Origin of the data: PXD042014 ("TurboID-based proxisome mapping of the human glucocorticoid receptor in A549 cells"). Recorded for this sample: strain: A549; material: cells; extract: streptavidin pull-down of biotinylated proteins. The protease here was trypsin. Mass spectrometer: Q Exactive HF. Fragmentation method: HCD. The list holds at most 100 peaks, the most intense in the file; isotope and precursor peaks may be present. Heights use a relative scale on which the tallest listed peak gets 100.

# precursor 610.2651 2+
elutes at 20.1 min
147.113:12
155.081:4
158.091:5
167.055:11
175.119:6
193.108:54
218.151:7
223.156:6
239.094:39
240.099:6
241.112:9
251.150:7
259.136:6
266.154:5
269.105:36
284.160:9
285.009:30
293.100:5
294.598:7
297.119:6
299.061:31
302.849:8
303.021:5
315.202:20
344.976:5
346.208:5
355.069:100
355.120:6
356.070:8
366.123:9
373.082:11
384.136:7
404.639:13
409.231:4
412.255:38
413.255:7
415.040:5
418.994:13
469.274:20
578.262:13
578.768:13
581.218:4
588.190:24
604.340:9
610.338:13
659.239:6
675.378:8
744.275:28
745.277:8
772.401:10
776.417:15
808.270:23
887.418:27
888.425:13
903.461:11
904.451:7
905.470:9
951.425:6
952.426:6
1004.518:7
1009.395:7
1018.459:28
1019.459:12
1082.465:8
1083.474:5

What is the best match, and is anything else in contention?
* HMDGM(ox)YGPPAK [very high]

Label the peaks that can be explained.
147.113 is y1, 218.151 is y2, 241.112 is a2, 269.105 is b2, 294.598 is b5^2, 315.202 is y3, 366.123 is b3-18, 384.136 is b3, 404.639 is b7^2, 412.255 is y4, 413.255 is y4 M+1, 469.274 is y5, 578.262 is parent-64^2, 578.768 is parent-64^2 M+1, 588.190 is b5, 744.275 is b7-64, 745.277 is b7-64 M+1, 772.401 is y8-64, 808.270 is b7, 887.418 is y9-64, 888.425 is y9-64 M+1, 951.425 is y9, 952.426 is y9 M+1, 1018.459 is y10-64, 1019.459 is y10-64 M+1, 1082.465 is y10, 1083.474 is y10 M+1

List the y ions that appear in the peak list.
y1, y2, y3, y4, y5, y9 and y10.